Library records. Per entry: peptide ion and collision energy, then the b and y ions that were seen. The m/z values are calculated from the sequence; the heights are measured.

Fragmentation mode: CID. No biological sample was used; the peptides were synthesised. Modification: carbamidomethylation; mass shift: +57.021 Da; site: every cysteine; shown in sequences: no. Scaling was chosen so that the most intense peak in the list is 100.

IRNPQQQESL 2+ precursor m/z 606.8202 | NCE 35
1099.549, 2 <y9>; 1081.538, 1 <b9>; 994.506, 31 <b8>; 943.448, 32 <y8>; 865.464, 28 <b7>; 829.405, 15 <y7>;
737.405, 38 <b6>; 732.352, 1 <y6>; 550.278, 5 <y9(2+)>; 541.273, 100 <b9(2+)>; 497.757, 40 <b8(2+)>; 481.288, 1 <b4>;
476.235, 20 <y4>; 433.236, 4 <b7(2+)>; 384.235, 19 <b3>; 369.206, 2 <b6(2+)>; 348.177, 4 <y3>; 305.177, 1 <b5(2+)>;
270.192, 25 <b2>; 219.134, 13 <y2>

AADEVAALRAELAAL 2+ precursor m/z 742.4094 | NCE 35
1412.774, 1 <y14>; 1352.717, 1 <b14>; 1281.680, 8 <b13>; 1226.710, 1 <y12>; 1210.643, 20 <b12>; 1097.668, 26 <y11>;
1097.559, 26 <b11>; 998.599, 6 <y10>; 968.516, 5 <b10>; 927.562, 5 <y9>; 897.479, 10 <b9>; 856.525, 4 <y8>;
743.441, 1 <y7>; 676.862, 67 <b14(2+)>; 671.372, 3 <y13(2+)>; 641.344, 100 <b13(2+)>; 628.294, 6 <b7>; 605.825, 33 <b12(2+)>;
587.340, 4 <y6>; 557.257, 3 <b6>; 549.338, 6 <y11(2+)>; 549.283, 6 <b11(2+)>; 516.303, 2 <y5>; 499.803, 1 <y10(2+)>;
486.219, 2 <b5>; 464.285, 1 <y9(2+)>; 449.243, 1 <b9(2+)>; 387.260, 9 <y4>; 387.151, 9 <b4>; 372.224, 1 <y7(2+)>;
274.176, 4 <y3>; 258.108, 1 <b3>

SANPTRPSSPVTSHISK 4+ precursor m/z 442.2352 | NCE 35
955.521, 1 <y9>; 868.489, 1 <y8>; 811.406, 1 <b8>; 810.410, 1 <b16(2+)>; 804.429, 1 <y15(2+)>; 771.436, 1 <y7>;
747.407, 1 <y14(2+)>; 724.374, 1 <b7>; 710.352, 1 <b14(2+)>; 698.881, 1 <y13(2+)>; 672.367, 1 <y6>; 648.357, 1 <y12(2+)>;
627.321, 1 <b6>; 598.307, 1 <b12(2+)>; 571.320, 1 <y5>; 570.306, 2 <y11(2+)>; 560.301, 2 <y16(3+)>; 547.783, 1 <b11(2+)>;
540.609, 1 <b16(3+)>; 536.622, 100 <y15(3+)>; 521.780, 1 <y10(2+)>; 511.599, 1 <b15(3+)>; 498.607, 71 <y14(3+)>; 498.249, 1 <b10(2+)>;
484.288, 1 <y4>; 478.264, 1 <y9(2+)>; 473.904, 1 <b14(3+)>; 471.220, 1 <b5>; 466.256, 1 <y13(3+)>; 449.723, 1 <b9(2+)>;
434.748, 1 <y8(2+)>; 432.574, 1 <y12(3+)>; 406.206, 1 <b8(2+)>; 386.222, 1 <y7(2+)>; 380.540, 1 <y11(3+)>; 370.172, 1 <b4>;
348.189, 1 <y10(3+)>; 347.229, 1 <y3>; 336.687, 1 <y6(2+)>; 319.178, 1 <y9(3+)>; 314.164, 1 <b6(2+)>; 290.168, 1 <y8(3+)>;
286.164, 1 <y5(2+)>; 273.119, 1 <b3>; 234.145, 1 <y2>; 224.794, 1 <y6(3+)>; 162.101, 1 <y4(3+)>; 159.076, 5 <b2>;
147.113, 1 <y1>